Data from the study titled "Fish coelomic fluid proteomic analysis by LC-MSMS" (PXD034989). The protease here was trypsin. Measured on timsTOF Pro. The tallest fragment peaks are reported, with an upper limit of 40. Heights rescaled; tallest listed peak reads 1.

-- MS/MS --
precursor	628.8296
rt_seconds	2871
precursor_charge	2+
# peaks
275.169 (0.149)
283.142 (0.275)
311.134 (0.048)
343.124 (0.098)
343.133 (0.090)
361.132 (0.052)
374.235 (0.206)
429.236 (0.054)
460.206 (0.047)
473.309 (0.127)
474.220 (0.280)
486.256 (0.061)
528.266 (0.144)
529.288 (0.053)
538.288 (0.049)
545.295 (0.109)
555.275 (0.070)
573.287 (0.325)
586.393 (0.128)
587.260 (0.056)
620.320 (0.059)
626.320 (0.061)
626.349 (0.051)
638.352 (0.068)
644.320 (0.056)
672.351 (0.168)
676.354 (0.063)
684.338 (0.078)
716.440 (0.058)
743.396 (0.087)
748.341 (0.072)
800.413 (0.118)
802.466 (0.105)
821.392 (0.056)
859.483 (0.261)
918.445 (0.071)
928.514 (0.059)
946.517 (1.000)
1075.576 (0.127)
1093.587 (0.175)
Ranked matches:
1. YFSGSELVVAGK, probability 99%
Chemical formula: C58H89N13O18
Intensity explained: 55%
Precursor neutral mass: 1255.645 Da
Assignments:
* 946.517 = y10
* 283.142 = a2
* 859.483 = y9
* 374.235 = y4
* 1093.587 = y11
* 275.169 = y3
* 586.393 = y6
* 473.309 = y5
* 1075.576 = y11-H2O
* 802.466 = y8
* 928.514 = y10-H2O
* 620.320 = prec-NH3++
* 429.236 = int(SELV)
* 361.132 = int(SGSE)
* 538.288 = y11-H2O++
* 311.134 = b2